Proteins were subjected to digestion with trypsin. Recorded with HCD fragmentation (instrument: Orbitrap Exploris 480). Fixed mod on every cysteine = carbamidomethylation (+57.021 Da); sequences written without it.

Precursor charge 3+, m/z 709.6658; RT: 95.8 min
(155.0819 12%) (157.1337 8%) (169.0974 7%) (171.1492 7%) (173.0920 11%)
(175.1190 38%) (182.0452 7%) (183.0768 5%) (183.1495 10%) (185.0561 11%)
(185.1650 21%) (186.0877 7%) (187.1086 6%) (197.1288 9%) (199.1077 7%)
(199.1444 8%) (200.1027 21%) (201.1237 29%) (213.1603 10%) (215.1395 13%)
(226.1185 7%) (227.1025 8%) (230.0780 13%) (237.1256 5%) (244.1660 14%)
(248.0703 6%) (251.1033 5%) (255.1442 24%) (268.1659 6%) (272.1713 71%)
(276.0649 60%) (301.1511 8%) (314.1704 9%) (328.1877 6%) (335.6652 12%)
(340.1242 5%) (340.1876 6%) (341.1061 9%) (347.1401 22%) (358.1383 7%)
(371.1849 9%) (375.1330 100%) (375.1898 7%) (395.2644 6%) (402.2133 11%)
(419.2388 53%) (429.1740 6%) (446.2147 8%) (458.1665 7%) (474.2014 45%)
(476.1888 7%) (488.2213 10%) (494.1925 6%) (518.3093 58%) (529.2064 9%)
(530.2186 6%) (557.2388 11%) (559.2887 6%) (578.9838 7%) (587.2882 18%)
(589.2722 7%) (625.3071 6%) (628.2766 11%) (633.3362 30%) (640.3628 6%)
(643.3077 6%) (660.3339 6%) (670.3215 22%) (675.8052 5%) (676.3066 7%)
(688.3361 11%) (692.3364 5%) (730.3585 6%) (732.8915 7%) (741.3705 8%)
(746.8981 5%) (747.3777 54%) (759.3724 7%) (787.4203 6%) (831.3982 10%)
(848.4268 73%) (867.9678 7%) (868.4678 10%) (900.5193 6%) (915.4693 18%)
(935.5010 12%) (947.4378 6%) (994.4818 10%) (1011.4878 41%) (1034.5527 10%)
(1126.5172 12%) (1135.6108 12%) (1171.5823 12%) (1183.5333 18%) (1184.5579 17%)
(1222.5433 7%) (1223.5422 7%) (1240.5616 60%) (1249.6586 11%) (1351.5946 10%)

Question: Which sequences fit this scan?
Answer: CDVVLTAQGGDYTNDVFPR
Posterior probability: 0.99

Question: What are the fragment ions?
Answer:
175.1190	y1+
272.1713	y2+
419.2388	y3+
518.3093	y4+
633.3362	y5+
747.3777	y6+
848.4268	y7+
1011.4878	y8+
1126.5172	y9+
1183.5333	y10+
1240.5616	y11+
276.0649	b2+
375.1330	b3+
474.2014	b4+
587.2882	b5+
688.3361	b6+
759.3724	b7+
255.1442	y2-NH3+
402.2133	y3-NH3+
730.3585	y6-NH3+
831.3982	y7-NH3+
1222.5433	y11-H2O+
1223.5422	y11-NH3+
1351.5946	y12-NH3+
675.8052	y12-H2O++
670.3215	b6-H2O+
248.0703	a2+
347.1401	a3+
559.2887	a5+
660.3339	a6+
155.0819	TA-H2O internal
171.1492	VV-CO internal
173.0920	TA internal
185.1650	VL-CO internal
186.0877	QG internal
197.1288	LT-H2O internal
199.1444	VV internal
200.1027	AQ internal
213.1603	VL internal
215.1395	LT internal
230.0780	ND internal
301.1511	TAQ internal
314.1704	DVV internal
358.1383	QGGD internal
676.3066	y12-H2O++ iso1

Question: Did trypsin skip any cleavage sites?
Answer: Missed sites: 0.

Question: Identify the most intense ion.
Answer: Ion: b3+. m/z: 375.1330. Corresponds to the first 3 residues (CDV), charge 1+.